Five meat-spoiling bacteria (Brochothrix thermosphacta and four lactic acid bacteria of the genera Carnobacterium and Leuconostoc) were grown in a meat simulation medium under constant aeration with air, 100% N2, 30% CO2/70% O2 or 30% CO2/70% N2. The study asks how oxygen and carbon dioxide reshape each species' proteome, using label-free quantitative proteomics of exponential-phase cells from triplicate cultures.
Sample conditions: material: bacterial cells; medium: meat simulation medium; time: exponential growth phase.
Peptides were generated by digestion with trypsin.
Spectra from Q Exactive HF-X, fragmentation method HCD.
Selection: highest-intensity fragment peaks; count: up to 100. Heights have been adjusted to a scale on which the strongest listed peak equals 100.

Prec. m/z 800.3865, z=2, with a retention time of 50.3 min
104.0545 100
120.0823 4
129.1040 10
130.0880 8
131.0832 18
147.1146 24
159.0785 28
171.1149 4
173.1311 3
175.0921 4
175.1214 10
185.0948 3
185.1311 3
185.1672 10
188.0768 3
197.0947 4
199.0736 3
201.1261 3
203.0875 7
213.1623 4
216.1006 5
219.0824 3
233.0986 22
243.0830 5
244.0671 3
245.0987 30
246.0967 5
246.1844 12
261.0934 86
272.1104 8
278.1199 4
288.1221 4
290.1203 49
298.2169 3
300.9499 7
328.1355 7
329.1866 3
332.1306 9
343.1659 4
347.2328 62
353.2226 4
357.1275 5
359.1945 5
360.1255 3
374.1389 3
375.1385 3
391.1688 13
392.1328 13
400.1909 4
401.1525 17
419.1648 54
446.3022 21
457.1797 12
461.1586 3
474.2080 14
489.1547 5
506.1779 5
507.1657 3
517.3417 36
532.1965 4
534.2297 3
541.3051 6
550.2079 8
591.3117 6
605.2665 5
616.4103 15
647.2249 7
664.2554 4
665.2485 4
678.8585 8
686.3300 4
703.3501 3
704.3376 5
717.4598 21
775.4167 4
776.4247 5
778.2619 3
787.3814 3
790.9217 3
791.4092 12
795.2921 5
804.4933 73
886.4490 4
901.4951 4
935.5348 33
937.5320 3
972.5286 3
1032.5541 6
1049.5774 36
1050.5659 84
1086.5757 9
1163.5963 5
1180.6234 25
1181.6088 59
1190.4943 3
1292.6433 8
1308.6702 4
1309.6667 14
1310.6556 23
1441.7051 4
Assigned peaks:
ion	m/z
y1 +K	147.11
y2 +V	246.18
y3 +T	347.23
y4 +V	446.30
y5 +A	517.34
y6 +V	616.41
y7 +T	717.46
y8 +S	804.49
y9 +M	935.53
y10 +N(+0.98)	1050.57
y11 +M	1181.61
y11++	591.31
y12 +E	1310.66
b2 +SA	159.08
b3 +M	290.12
b4 +E	419.16
b5 +M	550.21
y1-H2O	129.10
y1-NH3	130.09
y10-H2O	1032.55
y11-H2O	1163.60
y12-H2O	1292.64
b3-H2O	272.11
b4-H2O	401.15
b5-H2O	532.20
b6-H2O	647.22
b7-H2O	778.26
a2	131.08
a4	391.17
internal-VA	171.11
internal-TV-CO	173.13
internal-AM-CO	175.09
internal-TV	201.13
internal-AM	203.09
internal-MS	219.08
internal-ME-CO	233.10
internal-ME-H2O	243.08
internal-ME	261.09
internal-AME	332.13
internal-STVA	359.19
internal-MEM	392.13
internal-MEMN(+0.98)	507.17
immonium M	104.05
Candidate sequences:
  SAMEMN(+0.98)MSTVAVTVK - 0.75
  SAMEMNMSTVAVTVK at M+1 - 0.25
Either deamidation, or the instrument picked a heavier isotope.
Observed mass: 1598.758 Da